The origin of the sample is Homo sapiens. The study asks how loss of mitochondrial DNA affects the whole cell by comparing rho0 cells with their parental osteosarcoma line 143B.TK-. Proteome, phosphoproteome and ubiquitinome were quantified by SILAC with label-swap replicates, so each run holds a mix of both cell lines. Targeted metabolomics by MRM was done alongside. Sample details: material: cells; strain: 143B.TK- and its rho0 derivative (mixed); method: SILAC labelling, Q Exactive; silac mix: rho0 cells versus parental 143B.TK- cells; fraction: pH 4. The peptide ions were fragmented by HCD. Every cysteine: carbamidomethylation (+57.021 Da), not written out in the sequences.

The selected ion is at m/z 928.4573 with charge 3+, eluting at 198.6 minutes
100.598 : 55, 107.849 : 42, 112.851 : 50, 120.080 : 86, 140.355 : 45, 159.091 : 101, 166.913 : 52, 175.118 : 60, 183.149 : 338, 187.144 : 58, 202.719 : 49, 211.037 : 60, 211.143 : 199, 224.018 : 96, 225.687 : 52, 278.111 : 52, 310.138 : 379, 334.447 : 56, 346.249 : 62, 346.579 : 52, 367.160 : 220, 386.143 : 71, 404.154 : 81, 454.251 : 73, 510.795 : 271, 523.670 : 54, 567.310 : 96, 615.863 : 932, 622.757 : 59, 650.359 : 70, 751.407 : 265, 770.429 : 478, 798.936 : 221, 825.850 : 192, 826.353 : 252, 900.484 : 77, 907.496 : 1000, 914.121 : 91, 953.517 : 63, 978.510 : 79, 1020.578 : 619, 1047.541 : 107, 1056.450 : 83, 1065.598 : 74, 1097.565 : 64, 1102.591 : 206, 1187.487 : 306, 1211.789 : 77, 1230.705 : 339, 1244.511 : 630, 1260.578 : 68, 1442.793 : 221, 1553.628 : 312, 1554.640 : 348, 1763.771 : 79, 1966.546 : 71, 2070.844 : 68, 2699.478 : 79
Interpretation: (carb)-SSWWTHVEMGPPDPILGVTEAFKR (confidence 99%)
Modified residues: carbamylation on the N-terminus | Precursor error: -1.3 ppm | Backbone bonds with an ion: 14 of 23 | From protein: Aspartate aminotransferase, mitochondrial (GOT2, P00505) | Organism: Homo sapiens | Stretches of unproven order: S1-W3, T5-H6, V7-E8, P12-D13, G17-V18, E20-K23
Fragment matches: 907.496: y8; 615.863: y11^2; 1244.511: b10; 1020.578: y9; 770.429: y14^2; 310.138: int. PPD; 1554.640: b13 isotope; 1230.705: y11; 183.149: int. PI-28; 1553.628: b13; 1187.487: b9; 510.795: y9^2; 751.407: y6; 826.353: b14^2 isotope; 798.936: y15^2; 1442.793: y13; 367.160: int. GPPD; 211.143: int. PI; 825.850: b14^2; 159.091: immonium W; 120.080: immonium F; 1056.450: b8; 404.154: b3; 1763.771: b15; 978.510: y18^2; 454.251: y8^2; 386.143: b3-18; 650.359: y5; 1097.565: y20^2; 175.118: y1; 622.757: b10^2